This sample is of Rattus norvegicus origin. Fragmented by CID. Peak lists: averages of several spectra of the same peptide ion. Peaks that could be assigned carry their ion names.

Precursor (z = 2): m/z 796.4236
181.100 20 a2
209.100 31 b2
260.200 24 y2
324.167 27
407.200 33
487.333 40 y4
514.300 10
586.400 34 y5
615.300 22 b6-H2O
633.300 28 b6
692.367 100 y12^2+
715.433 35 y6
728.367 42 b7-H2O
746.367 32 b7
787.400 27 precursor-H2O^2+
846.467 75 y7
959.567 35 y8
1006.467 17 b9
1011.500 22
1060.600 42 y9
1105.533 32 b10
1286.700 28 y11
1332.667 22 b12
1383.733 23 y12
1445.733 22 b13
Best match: Q(-17.03)PPPETIMEVNLLK 99%
Elemental formula: C72H118N16O22S
Matched intensity: 89%
Organism: Rattus norvegicus
Stretches of unproven order: Q1-P2, P4-E5, N11-L12